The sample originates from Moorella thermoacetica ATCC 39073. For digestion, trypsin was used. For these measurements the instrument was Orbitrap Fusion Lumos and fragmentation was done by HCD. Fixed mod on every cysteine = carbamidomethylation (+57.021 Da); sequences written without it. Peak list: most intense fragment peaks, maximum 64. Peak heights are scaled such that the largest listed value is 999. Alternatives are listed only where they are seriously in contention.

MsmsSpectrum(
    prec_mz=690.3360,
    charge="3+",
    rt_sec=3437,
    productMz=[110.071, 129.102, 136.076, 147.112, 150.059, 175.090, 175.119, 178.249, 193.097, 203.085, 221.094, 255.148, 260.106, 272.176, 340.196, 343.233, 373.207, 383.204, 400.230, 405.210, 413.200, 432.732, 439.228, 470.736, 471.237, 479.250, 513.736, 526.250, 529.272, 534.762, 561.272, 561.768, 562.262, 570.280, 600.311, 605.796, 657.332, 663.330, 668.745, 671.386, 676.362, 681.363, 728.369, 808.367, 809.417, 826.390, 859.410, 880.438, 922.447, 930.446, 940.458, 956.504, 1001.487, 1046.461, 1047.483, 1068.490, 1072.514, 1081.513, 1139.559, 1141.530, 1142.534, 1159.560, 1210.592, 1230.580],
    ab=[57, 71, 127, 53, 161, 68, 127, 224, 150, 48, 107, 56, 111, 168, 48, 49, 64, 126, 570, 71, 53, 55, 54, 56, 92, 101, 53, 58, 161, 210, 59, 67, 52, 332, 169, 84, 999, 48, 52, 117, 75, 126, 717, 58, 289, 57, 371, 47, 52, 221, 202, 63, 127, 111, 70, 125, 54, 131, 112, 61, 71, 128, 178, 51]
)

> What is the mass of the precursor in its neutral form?
A neutral mass of 2067.986 Da follows from (m/z − 1.00728) × 3.

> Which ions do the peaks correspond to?
y1 +R: 175.119
y4 +PAG: 400.230
y5 +E: 529.272
y6 +A: 600.311
y7 +G: 657.332
y8 +A: 728.369
y9 +M: 859.410
y10 +A: 930.446
y11 +A: 1001.487
b4: 439.228
b6 +LE: 681.363
b7 +Q: 809.417
b7 2+: 405.210
b8 +M: 940.458
b8 2+: 470.736
b9 2+ +Q: 534.762
b10 +A: 1139.559
b10 2+: 570.280
b11 +A: 1210.592
b11 2+: 605.796
y4-NH3: 383.204
b8-H2O: 922.447
b9-NH3 2+: 526.250
b10-H2O 2+: 561.272
b10-NH3 2+: 561.768
b16-H2O 2+: 826.390
int(AM-CO): 175.090
int(AM): 203.085
int(QM): 260.106
immonium H: 110.071

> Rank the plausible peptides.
{"LTSHLEQMQAAMAGAEPAGR": 0.99}

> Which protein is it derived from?
YicC family protein (Moth_0890, Q2RK32), residues 226 to 245 (other genes whose proteins hold it: 1).

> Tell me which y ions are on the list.
y1, y4, y5, y6, y7, y8, y9, y10 and y11.

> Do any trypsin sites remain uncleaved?
Zero missed sites.